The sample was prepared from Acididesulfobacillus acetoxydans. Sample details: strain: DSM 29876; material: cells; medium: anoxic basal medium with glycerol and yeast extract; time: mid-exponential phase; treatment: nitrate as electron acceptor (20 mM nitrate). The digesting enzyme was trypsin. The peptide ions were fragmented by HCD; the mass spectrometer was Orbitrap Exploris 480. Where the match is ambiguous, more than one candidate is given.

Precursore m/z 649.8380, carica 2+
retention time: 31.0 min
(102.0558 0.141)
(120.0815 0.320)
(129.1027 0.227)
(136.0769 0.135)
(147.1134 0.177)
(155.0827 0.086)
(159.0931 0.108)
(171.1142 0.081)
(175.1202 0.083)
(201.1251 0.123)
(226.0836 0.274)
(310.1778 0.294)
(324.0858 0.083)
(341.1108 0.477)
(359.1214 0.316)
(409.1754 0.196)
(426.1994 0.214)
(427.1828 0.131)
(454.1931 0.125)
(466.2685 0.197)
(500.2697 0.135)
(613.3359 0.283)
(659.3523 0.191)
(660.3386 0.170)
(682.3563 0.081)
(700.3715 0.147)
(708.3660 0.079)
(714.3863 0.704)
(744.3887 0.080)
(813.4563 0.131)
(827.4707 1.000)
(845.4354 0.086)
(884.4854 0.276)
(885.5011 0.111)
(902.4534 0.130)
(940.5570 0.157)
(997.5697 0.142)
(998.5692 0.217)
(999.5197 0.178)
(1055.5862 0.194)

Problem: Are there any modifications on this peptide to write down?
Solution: No, none to report.

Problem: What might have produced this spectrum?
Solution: ENDILTFGVYK - high, 99%

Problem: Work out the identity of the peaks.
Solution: 827.47 (y_7), 714.39 (y_6), 341.11 (b_3-H2O), 120.08 (Imm-F), 359.12 (b_3), 310.18 (y_2), 613.34 (y_5), 226.08 (b_2-H2O), 129.10 (y_1-H2O), 466.27 (y_4), 1055.59 (y_9), 147.11 (y_1), 940.56 (y_8), 102.06 (a_1), 136.08 (Imm-Y), 454.19 (b_4-H2O)

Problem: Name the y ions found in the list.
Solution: y1, y2, y4, y5, y6, y7, y8 and y9.

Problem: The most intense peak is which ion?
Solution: That peak, m/z 827.4707, is y_7: the last 7 residues (LTFGVYK), charge 1+.

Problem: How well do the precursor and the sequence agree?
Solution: The calculated m/z equals 649.8350; accordingly, the error equals +4.6 ppm.

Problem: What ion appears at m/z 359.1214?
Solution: That peak, m/z 359.1214, is b_3: the first 3 residues (END), charge 1+.